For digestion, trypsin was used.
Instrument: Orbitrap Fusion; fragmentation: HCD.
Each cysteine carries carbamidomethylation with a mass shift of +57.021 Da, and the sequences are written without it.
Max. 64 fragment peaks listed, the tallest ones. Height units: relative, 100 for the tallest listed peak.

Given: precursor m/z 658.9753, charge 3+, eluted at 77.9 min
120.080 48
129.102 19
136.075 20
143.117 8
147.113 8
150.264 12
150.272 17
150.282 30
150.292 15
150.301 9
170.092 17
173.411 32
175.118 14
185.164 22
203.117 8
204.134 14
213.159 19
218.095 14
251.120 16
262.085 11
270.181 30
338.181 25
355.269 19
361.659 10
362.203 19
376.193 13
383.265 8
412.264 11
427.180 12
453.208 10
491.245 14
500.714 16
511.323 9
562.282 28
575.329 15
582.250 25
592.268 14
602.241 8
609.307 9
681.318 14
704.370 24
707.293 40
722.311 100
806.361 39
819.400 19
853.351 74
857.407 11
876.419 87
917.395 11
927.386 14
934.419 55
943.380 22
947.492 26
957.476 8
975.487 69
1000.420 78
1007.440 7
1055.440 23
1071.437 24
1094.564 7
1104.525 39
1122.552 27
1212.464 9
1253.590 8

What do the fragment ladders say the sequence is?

For precursor m/z 658.9753 and charge 3+: neutral mass 1973.904 Da.

The y series goes from the C-terminus, and its starting value is water plus a proton (19.018):
y1 147.113: +128.095 = K
y2 204.134: +57.021 = G
y4 362.203: +158.069 = perhaps A + S, or G + T (order unknown)
y5 491.245: +129.042 = E
y6 562.282: +71.037 = A
y7 722.311: +160.029 = C(+57.02)
y8 853.351: +131.040 = M
y9 1000.420: +147.069 = F
Remainder from the last y ion to MH+: 974.49 = residues left unassigned

The b ions, taken from the N-terminus, build up from a proton (1.007):
b? 412.264: +411.257 = residues left unassigned
b? 575.329: +163.065 = Y
b? 704.370: +129.041 = E
b? 819.400: +115.030 = perhaps D
b? 876.419: +57.019 = G
b? 975.487: +99.068 = V
b? 1122.552: +147.065 = F
b? 1253.590: +131.038 = M

That gives (411.257 Da)YE(115.030 Da)GVFMCAE(158.069 Da)GK; these steps do not settle the rest.

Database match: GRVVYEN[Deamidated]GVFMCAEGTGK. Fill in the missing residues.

411.257 Da is GRVV, whose residues add up to 411.259.
115.030 Da is N[Deamidated], whose residues add up to 115.027.
158.069 Da is GT, whose residues add up to 158.069.
Whole peptide: calculated 1973.898 Da, measured 1973.904.

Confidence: 99%
Peaks accounted for: y1 +K 147.113; y2 +G 204.134; y4 +GT 362.203; y5 +E 491.245; y6 +A 562.282; y7 +C 722.311; y7++ 361.659; y8 +M 853.351; y8++ 427.180; y9 +F 1000.420; y9++ 500.714; b4 412.264; b5 +Y 575.329; b6 +E 704.370; b7 +N[Deamidated] 819.400; b8 +G 876.419; b9 +V 975.487; b10 +F 1122.552; b11 +M 1253.590; y1-H2O 129.102; b9-H2O 957.476; a9 947.492; a10 1094.564; Imm-F 120.080; Imm-Y 136.075